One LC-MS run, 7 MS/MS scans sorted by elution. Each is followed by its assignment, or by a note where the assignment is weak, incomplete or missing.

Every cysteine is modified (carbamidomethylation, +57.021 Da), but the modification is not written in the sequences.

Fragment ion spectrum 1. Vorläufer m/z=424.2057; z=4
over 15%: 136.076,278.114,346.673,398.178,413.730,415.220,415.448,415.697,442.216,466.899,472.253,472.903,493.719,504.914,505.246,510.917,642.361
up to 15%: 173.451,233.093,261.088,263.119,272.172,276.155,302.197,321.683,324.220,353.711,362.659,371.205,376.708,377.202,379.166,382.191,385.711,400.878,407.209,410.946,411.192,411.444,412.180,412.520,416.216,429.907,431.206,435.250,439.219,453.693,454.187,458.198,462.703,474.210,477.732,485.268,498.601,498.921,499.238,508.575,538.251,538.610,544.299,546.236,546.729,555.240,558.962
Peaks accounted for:
371.21 y(3)
472.25 y(4)
642.36 y(6)
321.68 y(6)^2
385.71 y(7)^2
435.25 y(8)^2
382.19 y(10)^3
462.70 b(7)^2
555.24 b(9)^2
376.71 y(7)-H2O^2
377.20 y(7)-NH3^2
431.21 b(3)-H2O
453.69 b(7)-H2O^2
454.19 b(7)-NH3^2
546.24 b(9)-H2O^2
546.73 b(9)-NH3^2
136.08 immonium Y
Best match: K[+43.0058]YNTDCVQGLTHSK (0.70); alternatively [+43.0058]-KYNTDCVQGLTHSK (0.15)
Organism: Mus musculus

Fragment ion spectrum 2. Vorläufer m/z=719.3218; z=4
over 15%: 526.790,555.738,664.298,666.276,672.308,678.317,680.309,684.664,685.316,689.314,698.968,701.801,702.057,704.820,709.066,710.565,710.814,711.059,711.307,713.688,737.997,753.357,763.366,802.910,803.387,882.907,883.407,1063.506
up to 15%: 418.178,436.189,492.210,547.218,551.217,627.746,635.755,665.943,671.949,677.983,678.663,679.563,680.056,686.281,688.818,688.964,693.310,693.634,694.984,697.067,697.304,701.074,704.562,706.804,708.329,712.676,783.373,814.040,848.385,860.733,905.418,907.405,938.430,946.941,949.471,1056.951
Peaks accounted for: no assignments
Best match: unidentified

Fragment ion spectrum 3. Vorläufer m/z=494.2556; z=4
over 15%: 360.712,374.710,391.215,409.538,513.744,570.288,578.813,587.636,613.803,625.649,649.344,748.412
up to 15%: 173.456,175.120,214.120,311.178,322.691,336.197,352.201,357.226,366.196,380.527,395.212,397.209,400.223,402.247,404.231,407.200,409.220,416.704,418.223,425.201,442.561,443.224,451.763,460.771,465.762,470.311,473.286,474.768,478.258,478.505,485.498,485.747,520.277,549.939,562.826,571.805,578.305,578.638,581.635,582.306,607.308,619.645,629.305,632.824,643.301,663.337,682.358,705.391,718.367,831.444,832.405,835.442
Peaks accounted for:
175.12 y(1)
832.41 y(8)
416.70 y(8)^2
513.74 y(10)^2
570.29 y(11)^2
380.53 y(11)^3
613.80 y(12)^2
409.54 y(12)^3
663.34 y(13)^2
442.56 y(13)^3
549.94 y(17)^3
587.64 y(18)^3
625.65 y(19)^3
214.12 b(2)
578.31 b(6)
649.34 b(7)
748.41 b(8)
374.71 b(8)^2
835.44 b(9)
418.22 b(9)^2
474.77 b(10)^2
571.81 b(12)^2
705.39 b(15)^2
718.37 y(15)-H2O^2
366.20 b(8)-NH3^2
409.22 b(9)-H2O^2
465.76 b(10)-H2O^2
478.26 parent-CH4SO^4
478.51 parent-CH4SO^4 13C
Best match: VNIHGGAVSLGHPIGM[+15.9949]S[+27.9949]GAR (0.85)
Organism: Mus musculus
Residues the ladder does not order: H4-G6, G11-H12, P13-G15, M16-A19

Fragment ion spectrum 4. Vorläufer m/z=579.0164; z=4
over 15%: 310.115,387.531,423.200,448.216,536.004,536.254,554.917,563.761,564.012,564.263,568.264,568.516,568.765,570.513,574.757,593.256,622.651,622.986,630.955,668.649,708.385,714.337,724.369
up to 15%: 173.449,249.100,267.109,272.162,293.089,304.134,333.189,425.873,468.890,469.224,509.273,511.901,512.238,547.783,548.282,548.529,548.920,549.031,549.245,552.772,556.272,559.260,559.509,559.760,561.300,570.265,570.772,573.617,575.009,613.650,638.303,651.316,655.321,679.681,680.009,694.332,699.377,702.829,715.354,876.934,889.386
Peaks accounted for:
387.53 y(9)^3
638.30 y(10)^2
425.87 y(10)^3
702.83 y(11)^2
468.89 y(11)^3
511.90 y(12)^3
554.92 y(13)^3
889.39 y(14)^2
593.26 y(14)^3
630.96 y(15)^3
668.65 y(16)^3
714.34 y(17)^3
536.00 y(17)^4
310.12 b(2)
423.20 b(3)
651.32 b(5)
574.76 parent-NH3^4
469.22 y(11)^3 13C
512.24 y(12)^3 13C
536.25 y(17)^4 13C
575.01 parent-NH3^4 13C
Best match: [+43.0058]-EHLLDEEEDEEEARRQSR (0.80)

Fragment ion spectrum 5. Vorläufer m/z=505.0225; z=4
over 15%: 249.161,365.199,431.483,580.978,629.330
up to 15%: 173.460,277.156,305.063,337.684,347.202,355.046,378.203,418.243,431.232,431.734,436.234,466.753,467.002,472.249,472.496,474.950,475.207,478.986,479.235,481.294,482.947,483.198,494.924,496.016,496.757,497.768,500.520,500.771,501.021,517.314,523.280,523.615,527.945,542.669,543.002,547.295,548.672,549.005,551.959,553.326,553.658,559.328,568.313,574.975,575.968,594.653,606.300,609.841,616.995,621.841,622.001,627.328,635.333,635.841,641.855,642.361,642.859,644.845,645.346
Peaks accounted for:
347.20 y(3)
418.24 y(4)
517.31 y(5)
365.20 y(7)^2
641.86 y(11)^2
523.62 y(14)^3
547.30 y(15)^3
580.98 y(16)^3
635.33 y(17)^3
277.16 b(2)
378.20 b(3)
644.85 b(11)^2
431.23 b(4)-H2O
635.84 b(11)-H2O^2
249.16 a(2)
500.52 parent-H2O^4
500.77 parent-NH3^4
501.02 parent-NH3^4 13C
645.35 b(11)^2 13C
Best match: LYTASQAFLRHPDVAATR (0.99)
Organism: Mus musculus
Residues the ladder does not order: S5-A7, F8-H11, P12-D13, A16-R18

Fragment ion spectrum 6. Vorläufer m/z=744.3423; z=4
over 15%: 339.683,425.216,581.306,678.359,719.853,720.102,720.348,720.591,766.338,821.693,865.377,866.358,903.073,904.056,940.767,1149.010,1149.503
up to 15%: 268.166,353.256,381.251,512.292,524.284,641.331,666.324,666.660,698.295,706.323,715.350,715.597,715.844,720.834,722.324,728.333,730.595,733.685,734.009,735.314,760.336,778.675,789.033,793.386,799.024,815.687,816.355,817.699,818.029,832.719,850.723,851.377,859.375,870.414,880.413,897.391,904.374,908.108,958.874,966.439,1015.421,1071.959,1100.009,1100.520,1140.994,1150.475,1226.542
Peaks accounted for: no assignments
Best match: unassigned

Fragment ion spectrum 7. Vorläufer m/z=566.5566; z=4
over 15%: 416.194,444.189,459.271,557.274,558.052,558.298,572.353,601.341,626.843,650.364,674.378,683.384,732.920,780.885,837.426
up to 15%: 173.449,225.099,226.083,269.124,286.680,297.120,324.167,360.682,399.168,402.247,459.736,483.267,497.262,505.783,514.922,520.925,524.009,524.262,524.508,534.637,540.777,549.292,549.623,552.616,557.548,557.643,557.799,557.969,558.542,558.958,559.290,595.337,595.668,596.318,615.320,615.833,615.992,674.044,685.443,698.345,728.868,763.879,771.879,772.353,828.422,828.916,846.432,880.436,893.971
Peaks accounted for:
402.25 y(3)
459.27 y(4)
572.35 y(5)
286.68 y(5)^2
685.44 y(6)
626.84 y(11)^2
683.38 y(12)^2
732.92 y(13)^2
534.64 y(14)^3
601.34 y(16)^3
650.36 y(17)^3
674.04 y(18)^3
505.78 y(18)^4
846.43 b(15)^2
674.38 y(12)-H2O^2
226.08 b(2)-H2O
297.12 b(3)-H2O
444.19 b(4)-H2O
557.27 b(5)-H2O
880.44 b(8)-H2O
497.26 b(9)-H2O^2
540.78 b(10)-H2O^2
780.89 b(14)-H2O^2
837.43 b(15)-H2O^2
893.97 b(16)-H2O^2
225.10 int. SH
324.17 int. SHV
Best match: ENAFLSHVISQHQSLLGNIR (0.99)
Organism: Mus musculus
Residues the ladder does not order: E1-N2, L5-S6, S10-S14, N18-R20

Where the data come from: The specimen is from Mus musculus. Experimental condition: run type: fraction series; strain: C57BL/6; material: cerebellum; extract: synaptosome fraction; treatment: DSSO cross-linking; fraction: SCX fraction 19. The digesting enzyme was trypsin. For these measurements the instrument was LTQ Orbitrap Elite and fragmentation was done by CID.